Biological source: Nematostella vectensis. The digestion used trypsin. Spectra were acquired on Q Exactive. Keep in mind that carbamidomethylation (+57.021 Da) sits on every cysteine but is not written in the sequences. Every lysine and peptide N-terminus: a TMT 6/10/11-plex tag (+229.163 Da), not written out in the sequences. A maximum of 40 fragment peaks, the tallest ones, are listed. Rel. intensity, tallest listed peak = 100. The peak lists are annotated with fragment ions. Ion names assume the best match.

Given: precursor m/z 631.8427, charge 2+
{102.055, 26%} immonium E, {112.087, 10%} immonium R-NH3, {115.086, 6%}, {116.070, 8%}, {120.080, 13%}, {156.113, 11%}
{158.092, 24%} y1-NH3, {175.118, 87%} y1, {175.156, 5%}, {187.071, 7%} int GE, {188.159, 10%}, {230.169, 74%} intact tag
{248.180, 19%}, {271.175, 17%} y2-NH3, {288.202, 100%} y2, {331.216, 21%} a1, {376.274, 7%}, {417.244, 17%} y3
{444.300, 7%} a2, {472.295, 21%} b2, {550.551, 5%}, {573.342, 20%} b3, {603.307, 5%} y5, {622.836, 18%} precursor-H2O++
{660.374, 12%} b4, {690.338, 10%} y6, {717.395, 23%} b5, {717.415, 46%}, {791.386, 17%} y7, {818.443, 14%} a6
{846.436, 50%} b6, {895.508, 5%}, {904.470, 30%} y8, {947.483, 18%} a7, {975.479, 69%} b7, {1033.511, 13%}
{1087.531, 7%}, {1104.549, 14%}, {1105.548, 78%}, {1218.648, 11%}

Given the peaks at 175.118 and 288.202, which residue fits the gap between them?
The peaks are 113.084 apart, matching leucine or isoleucine (L/I) with residue mass 113.084.

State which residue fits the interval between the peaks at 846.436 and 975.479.
Subtraction gives 129.043, which matches the residue mass of glutamate (E) (129.043).

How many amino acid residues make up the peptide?
It has 9 residues.

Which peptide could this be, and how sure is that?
{"ELTSGEELR": "99%"}

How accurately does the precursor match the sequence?
Theory gives m/z 631.8431; the error is then -0.7 ppm.

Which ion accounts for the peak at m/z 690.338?
The ion y6 gives the peak at m/z 690.338; it corresponds to the last 6 residues (SGEELR), charge 1+.